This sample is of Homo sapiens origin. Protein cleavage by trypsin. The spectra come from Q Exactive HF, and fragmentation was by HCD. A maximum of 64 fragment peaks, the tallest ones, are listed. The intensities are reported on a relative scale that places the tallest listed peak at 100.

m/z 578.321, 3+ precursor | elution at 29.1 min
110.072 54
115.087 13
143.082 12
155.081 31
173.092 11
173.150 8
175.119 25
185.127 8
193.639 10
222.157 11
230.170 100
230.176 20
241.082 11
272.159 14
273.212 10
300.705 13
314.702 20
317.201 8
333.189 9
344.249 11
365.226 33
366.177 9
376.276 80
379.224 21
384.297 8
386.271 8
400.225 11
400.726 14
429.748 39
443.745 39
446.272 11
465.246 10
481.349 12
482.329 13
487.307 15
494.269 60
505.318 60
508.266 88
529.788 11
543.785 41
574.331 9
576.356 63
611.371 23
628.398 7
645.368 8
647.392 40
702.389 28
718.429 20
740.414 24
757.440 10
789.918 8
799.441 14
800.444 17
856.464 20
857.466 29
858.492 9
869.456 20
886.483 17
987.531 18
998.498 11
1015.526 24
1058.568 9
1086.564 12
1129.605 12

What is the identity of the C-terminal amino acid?
The residue is lysine (K).

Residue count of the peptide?
Peptide length = 11 residues.

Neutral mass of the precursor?
Result 1731.941 Da; calc: (m/z − 1.00728) × 3.

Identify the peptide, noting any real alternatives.
[+229.1629]-RLEEEEAAAEK[+229.1629] (99%)

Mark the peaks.
int AA-CO 115.09, int AA 143.08, b1^2 193.64, whole tag 230.17, b3^2 314.70, y1 376.28, b4^2 379.22, b1 386.27, b5^2 443.75, b2-H2O 481.35, b2-NH3 482.33, y2-H2O 487.31, y2 505.32, b6^2 508.27, b7^2 543.79, y3 576.36, b3-NH3 611.37, b3 628.40, y4 647.39, y5 718.43, b4-NH3 740.41, b4 757.44, a5 858.49, b5-NH3 869.46, b5 886.48, a6 987.53, b6-NH3 998.50, b6 1015.53, a7 1058.57, b7 1086.56

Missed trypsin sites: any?
1 left uncut: after R1.

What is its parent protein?
28S rRNA (uridine-N(3))-methyltransferase (SPOUT1, Q5T280), residues 56 to 66.

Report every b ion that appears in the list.
b1, b3, b4, b5, b6 and b7.

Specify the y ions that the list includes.
y1, y2, y3, y4 and y5.